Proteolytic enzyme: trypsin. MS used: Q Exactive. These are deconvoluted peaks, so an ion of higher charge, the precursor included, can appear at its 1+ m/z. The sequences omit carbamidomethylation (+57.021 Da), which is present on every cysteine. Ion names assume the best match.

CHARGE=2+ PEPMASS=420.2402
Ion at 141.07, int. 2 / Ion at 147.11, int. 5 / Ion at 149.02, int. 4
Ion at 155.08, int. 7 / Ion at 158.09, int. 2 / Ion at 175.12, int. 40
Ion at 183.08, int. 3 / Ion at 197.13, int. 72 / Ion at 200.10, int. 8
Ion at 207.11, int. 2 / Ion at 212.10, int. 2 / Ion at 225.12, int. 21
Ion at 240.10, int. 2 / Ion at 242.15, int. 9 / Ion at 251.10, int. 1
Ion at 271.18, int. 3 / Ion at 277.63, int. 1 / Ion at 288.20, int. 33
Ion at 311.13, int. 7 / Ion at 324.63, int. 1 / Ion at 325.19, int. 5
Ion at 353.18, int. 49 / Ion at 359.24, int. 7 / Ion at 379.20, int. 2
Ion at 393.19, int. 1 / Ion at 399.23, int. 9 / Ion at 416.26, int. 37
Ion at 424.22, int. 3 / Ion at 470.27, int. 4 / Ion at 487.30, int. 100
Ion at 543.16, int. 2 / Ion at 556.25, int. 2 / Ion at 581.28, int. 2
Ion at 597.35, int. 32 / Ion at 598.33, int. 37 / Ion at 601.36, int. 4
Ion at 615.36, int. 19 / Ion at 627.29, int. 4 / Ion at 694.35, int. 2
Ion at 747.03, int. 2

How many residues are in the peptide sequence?
It contains 7 residues.

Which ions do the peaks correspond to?
y1+ 175.12
y2+ 288.20
y3+ 416.26
y4+ 487.30
y5+ 615.36
b2+ 225.12
b3+ 353.18
b4+ 424.22
y1-NH3+ 158.09
y2-NH3+ 271.18
y3-NH3+ 399.23
y4-NH3+ 470.27
y5-NH3+ 598.33
b2-H2O+ 207.11
a2+ 197.13
a3+ 325.19
internal QA 200.10
internal LQ 242.15

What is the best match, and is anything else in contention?
[-17.0265]-QLQAQLR
Certainty: high, 99%
Other contenders: none

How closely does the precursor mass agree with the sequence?
Theory gives m/z 420.2403; the error is then -0.3 ppm.

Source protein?
ATP-dependent RNA helicase (CELE_F55F8.2, P91340), residues 641 to 647.

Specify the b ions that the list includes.
b2, b3 and b4.

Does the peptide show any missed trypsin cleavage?
No, none.